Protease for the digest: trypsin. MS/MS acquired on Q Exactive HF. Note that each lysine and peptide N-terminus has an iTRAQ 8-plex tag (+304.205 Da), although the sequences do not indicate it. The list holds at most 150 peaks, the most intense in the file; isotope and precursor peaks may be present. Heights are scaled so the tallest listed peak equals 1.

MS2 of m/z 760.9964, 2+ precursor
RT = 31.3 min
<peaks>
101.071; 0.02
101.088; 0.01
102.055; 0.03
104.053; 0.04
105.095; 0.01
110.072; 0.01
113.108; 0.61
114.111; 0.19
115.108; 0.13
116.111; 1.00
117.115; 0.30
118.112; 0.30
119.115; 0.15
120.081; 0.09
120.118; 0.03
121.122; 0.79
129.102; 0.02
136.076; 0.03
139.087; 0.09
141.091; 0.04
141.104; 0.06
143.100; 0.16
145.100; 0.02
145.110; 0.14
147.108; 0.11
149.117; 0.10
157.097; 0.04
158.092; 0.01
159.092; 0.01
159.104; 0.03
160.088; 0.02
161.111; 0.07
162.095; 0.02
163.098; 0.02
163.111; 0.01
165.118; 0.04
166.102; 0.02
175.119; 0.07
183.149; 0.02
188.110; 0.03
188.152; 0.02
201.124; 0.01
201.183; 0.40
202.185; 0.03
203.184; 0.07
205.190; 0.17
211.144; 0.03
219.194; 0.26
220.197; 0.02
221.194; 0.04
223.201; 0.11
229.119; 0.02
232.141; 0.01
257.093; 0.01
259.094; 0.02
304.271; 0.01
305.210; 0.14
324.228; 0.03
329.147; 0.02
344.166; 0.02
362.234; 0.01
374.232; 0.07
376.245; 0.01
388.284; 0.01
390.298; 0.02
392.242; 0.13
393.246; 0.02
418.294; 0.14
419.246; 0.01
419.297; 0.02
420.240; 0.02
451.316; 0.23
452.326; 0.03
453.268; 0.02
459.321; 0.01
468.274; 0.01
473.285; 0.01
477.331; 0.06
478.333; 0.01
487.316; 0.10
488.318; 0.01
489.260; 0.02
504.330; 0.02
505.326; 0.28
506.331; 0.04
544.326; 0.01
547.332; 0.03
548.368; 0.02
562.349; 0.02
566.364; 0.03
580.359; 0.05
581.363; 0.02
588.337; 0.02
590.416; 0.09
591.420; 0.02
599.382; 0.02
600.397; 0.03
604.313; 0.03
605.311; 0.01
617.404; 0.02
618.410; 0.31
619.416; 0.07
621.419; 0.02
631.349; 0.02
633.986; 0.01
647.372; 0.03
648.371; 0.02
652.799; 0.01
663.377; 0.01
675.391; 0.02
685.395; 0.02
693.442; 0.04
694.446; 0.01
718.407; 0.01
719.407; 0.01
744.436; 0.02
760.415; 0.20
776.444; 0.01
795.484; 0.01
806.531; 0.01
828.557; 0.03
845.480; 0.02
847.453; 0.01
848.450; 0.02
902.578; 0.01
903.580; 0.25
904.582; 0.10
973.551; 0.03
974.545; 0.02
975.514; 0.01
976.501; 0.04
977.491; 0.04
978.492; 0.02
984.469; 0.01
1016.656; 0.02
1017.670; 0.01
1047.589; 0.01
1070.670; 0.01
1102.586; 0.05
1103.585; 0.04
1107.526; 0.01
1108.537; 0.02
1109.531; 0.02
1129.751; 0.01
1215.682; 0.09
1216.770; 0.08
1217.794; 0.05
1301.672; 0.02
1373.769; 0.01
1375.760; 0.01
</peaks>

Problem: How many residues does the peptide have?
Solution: Residues: 8.

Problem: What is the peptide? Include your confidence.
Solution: SLIPLLEK
Certainty: very high

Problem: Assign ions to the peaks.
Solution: Imm-E 102.055, reporter 113.108, reporter 114.111, reporter 115.108, reporter 116.111, reporter 117.115, reporter 118.112, reporter 119.115, reporter 120.118, reporter 121.122, intact tag 305.210, internal LIP 324.228, b1 392.242, b1 iso1 393.246, y1 451.316, internal PLLE 453.268, a2 477.331, a2 iso1 478.333, b2-H2O 487.316, b2-H2O iso1 488.318, b2 505.326, b2 iso1 506.331, y2-H2O 562.349, y2 580.359, y2 iso1 581.363, a3 590.416, a3 iso1 591.420, b3-H2O 600.397, b3 618.410, b3 iso1 619.416, y3 693.442, y3 iso1 694.446, y4 806.531, y5 903.580, y5 iso1 904.582, y6 1016.656, b7 1070.670, y7 1129.751
Probably mixed in: LEQTLSALQGR/2 at m/z 760.44, with y1 175.119, y2 232.141, y4 473.285, y6 631.349, b3 675.391, y7 744.436, b4 776.444, y8 845.480, b7 1047.589, y10 1102.586